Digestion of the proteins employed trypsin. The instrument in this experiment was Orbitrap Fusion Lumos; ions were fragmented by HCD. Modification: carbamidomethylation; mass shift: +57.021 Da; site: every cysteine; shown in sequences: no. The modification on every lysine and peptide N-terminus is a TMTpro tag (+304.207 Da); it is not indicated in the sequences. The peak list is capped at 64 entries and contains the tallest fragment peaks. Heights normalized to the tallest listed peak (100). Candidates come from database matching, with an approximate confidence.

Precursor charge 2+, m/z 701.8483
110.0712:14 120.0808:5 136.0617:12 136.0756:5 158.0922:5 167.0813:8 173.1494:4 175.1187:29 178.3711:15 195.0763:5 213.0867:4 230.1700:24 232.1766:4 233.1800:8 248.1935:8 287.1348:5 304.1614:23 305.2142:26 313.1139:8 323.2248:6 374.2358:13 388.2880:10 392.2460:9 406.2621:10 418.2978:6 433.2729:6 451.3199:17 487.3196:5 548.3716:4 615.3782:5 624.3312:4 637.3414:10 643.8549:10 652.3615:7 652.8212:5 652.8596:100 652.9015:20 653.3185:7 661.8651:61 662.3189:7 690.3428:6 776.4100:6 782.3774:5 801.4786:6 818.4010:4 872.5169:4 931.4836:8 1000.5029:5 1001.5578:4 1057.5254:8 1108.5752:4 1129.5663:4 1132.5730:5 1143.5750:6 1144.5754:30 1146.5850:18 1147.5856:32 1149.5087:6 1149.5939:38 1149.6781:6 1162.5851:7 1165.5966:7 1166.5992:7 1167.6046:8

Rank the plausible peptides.
S[+79.9663]LQSVAEER
Confidence in the match: secure, 99%
Other candidates: none in contention

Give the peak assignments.
y1 at 175.1187 | y2 at 304.1614 | y6 at 690.3428 | y7 at 818.4010 | y8 at 931.4836 | y1-NH3 at 158.0922 | y2-NH3 at 287.1348 | b2-H3PO4 at 487.3196 | b3-H3PO4 at 615.3782 | b4-H2O at 782.3774 | b5-H3PO4 at 801.4786 | b6-H3PO4 at 872.5169 | b7-H3PO4 at 1001.5578 | precursor-H3PO4++ at 652.8596 | whole tag at 305.2142